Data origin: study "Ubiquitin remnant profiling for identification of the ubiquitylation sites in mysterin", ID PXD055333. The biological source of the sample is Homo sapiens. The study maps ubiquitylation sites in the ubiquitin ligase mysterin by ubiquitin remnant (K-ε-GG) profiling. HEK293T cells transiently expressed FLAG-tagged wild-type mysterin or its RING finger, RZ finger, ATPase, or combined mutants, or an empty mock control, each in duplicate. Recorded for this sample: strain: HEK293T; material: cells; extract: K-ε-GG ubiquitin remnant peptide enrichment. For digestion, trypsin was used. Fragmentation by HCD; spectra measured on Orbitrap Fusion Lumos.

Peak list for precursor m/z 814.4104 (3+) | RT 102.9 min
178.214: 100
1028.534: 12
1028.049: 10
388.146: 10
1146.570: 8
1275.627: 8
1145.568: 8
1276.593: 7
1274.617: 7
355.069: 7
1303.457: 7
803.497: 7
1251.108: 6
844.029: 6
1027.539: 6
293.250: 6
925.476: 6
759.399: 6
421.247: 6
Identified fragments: 388.146 [b4]; 925.476 [b9]; 1027.539 [y17++]; 1028.049 [y17++ M+1]; 1145.568 [y10]; 1146.570 [y10 M+1]; 1274.617 [y11]; 1275.627 [y11 M+1]
Assignment: DGNTPLDLVK(gg)EGDTDIQDLLR, probability 60%
Neutral mass: 2440.209 Da